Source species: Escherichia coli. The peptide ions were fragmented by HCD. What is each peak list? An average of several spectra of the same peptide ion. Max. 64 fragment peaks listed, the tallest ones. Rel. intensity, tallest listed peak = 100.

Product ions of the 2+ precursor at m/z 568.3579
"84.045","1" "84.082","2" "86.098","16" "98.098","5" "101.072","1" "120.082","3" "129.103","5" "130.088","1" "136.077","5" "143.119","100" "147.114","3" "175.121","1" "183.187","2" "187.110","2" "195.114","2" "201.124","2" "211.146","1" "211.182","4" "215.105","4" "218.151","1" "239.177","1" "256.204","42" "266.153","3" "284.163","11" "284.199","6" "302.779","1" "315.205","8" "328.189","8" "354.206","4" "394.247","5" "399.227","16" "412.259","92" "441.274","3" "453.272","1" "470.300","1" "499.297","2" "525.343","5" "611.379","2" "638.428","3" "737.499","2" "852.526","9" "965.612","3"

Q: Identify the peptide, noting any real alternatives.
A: {"[Carbamidomethyl]-ILDVLIPPAK": "almost certain"}

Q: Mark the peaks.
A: 84.082: immonium K-NH3 | 86.098: immonium L/I | 129.103: y1-H2O | 130.088: y1-NH3 | 143.119: a1 | 147.114: y1 | 187.110: internal-DV-CO | 195.114: internal-PP | 201.124: y2-NH3 | 211.146: internal-IP | 215.105: internal-DV | 218.151: y2 | 256.204: a2 | 266.153: internal-PPA | 284.199: b2 | 315.205: y3 | 328.189: internal-LDV | 394.247: y4-H2O | 399.227: b3 | 412.259: y4 | 441.274: internal-LDVL | 525.343: y5 | 611.379: b5 | 638.428: y6 | 737.499: y7 | 852.526: y8 | 965.612: y9

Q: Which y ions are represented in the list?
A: y1, y2, y3, y4, y5, y6, y7, y8 and y9.

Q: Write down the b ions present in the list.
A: b2, b3 and b5.

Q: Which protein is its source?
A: ATP-dependent protease ATPase subunit HslU (hslU, P0A6H5), residues 131 to 140.

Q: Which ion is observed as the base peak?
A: m/z 143.119: a1, the first residue (I), charge 1+, minus CO.